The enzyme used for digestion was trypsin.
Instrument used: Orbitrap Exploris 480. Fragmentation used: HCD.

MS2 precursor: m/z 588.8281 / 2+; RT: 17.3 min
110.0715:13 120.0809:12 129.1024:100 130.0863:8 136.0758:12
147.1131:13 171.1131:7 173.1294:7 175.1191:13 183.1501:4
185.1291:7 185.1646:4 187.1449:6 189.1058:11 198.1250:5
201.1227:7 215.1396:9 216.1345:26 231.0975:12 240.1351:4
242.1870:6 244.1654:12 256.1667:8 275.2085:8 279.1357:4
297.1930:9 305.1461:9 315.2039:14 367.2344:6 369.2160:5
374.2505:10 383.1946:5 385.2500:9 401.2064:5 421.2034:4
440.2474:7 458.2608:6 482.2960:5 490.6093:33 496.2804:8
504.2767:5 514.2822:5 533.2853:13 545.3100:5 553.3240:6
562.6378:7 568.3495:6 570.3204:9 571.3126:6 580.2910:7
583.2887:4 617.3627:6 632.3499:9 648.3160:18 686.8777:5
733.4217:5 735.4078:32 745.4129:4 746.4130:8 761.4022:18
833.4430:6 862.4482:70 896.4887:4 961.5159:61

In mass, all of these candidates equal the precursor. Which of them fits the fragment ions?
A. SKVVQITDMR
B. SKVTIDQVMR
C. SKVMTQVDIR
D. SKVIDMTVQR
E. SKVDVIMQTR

B, sequence SKVTIDQVMR.

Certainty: high, 99%
Marked peaks:
* 175.1191 = y1 +R
* 533.2853 = y4 +QVM
* 648.3160 = y5 +D
* 761.4022 = y6 +I
* 862.4482 = y7 +T
* 961.5159 = y8 +V
* 545.3100 = y9++ +K
* 216.1345 = b2 +SK
* 315.2039 = b3 +V
* 198.1250 = b2-H2O
* 297.1930 = b3-H2O
* 256.1667 = b5-H2O++